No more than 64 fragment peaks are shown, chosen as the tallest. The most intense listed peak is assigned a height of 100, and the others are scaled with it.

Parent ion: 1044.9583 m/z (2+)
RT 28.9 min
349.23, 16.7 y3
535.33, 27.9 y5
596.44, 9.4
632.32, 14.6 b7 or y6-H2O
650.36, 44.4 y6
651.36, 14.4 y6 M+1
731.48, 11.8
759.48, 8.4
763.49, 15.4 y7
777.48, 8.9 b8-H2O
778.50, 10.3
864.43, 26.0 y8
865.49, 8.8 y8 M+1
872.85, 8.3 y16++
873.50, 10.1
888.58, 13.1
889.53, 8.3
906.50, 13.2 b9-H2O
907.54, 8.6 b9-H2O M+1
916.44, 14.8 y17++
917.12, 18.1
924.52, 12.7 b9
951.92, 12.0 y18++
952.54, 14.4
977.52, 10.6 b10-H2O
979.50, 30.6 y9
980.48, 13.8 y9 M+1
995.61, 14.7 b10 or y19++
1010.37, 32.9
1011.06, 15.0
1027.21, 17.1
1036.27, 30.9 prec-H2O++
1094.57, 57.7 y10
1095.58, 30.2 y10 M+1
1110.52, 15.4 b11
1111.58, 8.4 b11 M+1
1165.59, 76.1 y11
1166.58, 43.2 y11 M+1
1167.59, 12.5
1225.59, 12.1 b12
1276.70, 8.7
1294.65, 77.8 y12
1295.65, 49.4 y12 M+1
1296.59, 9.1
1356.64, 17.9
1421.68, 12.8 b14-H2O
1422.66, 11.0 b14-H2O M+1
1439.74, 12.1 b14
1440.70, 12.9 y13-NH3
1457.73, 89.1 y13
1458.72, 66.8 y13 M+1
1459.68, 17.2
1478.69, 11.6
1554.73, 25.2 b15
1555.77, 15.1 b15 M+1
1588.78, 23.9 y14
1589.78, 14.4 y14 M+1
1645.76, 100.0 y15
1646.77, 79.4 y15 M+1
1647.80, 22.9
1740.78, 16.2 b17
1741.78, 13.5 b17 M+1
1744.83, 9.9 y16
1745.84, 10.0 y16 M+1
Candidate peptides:
1. VSASVGMYEADDTIDGEMAK 0.99
Modifications: none | Elemental formula: C86H137N21O35S2 | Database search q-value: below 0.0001 | Observed mass: 2087.902 Da

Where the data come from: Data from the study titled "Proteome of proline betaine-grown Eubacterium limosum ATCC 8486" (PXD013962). The biological material was derived from Eubacterium limosum. The sample: strain: ATCC 8486; material: cells; medium: defined medium with 50 mM proline betaine; treatment: growth substrate proline betaine. Digest: trypsin. The spectra were recorded on Orbitrap Fusion. Fragment masses are of low resolution, good to about 0.5 m/z.